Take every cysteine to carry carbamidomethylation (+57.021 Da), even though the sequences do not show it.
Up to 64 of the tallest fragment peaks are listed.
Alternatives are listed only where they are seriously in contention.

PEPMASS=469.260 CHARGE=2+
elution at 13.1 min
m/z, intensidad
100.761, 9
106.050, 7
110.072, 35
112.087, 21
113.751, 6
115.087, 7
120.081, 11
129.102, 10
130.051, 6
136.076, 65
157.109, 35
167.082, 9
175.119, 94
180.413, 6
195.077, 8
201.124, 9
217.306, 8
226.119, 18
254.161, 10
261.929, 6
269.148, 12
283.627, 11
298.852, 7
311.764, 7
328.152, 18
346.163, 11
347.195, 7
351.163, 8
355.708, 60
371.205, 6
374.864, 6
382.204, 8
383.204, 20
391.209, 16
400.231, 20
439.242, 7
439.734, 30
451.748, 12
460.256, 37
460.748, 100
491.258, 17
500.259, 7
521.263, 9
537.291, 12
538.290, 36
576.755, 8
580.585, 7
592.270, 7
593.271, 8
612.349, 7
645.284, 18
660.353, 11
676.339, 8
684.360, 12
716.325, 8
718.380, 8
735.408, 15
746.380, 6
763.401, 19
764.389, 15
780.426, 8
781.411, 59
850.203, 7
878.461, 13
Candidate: RPFHPQR, probability 99%
Formula: C42H64N16O9
Share of listed intensity explained: 56%
Organism: Mycobacterium tuberculosis
Observed mass: 936.505 Da
Residues whose order the peaks leave open: P5-Q6
Peak annotations:
110.072: imm H
112.087: imm R-NH3
120.081: imm F
157.109: y1-H2O
175.119: y1
226.119: PQ internal
254.161: b2
269.148: y4(2+)
382.204: b6(2+)
383.204: y3-NH3
391.209: y6(2+)
400.231: y3
460.256: parent-H2O(2+)
460.748: parent-NH3(2+)
521.263: b4-NH3
537.291: y4
538.290: b4
684.360: y5
735.408: a6
746.380: b6-NH3
763.401: b6
764.389: y6-NH3
781.411: y6

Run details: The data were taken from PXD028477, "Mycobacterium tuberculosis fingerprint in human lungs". The study covers Homo sapiens and Mycobacterium tuberculosis H37Rv. Sample conditions: material: exhaled breath condensate; extract: total protein, trypsin digest. The proteins were cleaved with trypsin. These spectra were measured on Q Exactive HF-X.